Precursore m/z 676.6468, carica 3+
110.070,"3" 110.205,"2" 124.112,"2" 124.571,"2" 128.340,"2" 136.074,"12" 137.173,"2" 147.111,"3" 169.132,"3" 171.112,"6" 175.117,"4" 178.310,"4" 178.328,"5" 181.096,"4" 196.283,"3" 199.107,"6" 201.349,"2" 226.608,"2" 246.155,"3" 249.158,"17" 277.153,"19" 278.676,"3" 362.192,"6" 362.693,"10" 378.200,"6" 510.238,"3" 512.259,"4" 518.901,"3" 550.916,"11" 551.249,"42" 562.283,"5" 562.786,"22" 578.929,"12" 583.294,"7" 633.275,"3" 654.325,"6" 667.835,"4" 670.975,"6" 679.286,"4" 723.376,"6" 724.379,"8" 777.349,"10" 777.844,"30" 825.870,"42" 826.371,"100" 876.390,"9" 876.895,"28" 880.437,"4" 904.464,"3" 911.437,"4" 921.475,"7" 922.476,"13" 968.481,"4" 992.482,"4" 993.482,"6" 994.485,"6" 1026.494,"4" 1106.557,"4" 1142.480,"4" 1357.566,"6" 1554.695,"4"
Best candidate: IYTPPVDTDDEQAAEHAR (confidence 0.99)
Modifications: none
Formula: C86H130N24O33
Monoisotopic mass: 2026.9232 Da
Error: -2.3 ppm
Intensity explained: 30%
Cleavages seen: 10 of 17
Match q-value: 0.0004
Measured neutral mass: 2026.919 Da
Peak identities: 110.070 (imm. H), 136.074 (imm. Y), 175.117 (y1), 246.155 (y2), 249.158 (a2), 277.153 (b2), 378.200 (b3), 512.259 (y4), 550.916 (y15(3+)), 583.294 (y5), 654.325 (y6), 670.975 (prec-NH3(3+)), 679.286 (y12(2+)), 777.349 (y14(2+)), 825.870 (y15(2+)), 876.390 (y16(2+)), 911.437 (y8), 1357.566 (y12)

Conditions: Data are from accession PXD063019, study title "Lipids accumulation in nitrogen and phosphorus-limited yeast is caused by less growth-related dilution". The study's record names Yarrowia lipolytica and Rhodotorula toruloides. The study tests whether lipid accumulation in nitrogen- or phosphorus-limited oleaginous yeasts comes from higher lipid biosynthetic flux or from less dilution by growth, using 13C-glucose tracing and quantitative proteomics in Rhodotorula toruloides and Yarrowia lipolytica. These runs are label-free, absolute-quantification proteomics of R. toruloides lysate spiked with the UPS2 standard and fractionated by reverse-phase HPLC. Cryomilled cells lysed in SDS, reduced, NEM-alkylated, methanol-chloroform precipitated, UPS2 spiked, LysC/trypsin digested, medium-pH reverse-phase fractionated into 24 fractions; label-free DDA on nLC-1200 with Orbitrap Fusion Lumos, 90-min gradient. The sample: strain: IFO0880; material: cells; method: label-free data-dependent acquisition, Orbitrap Fusion Lumos. Protease used: trypsin. Fragmentation = HCD.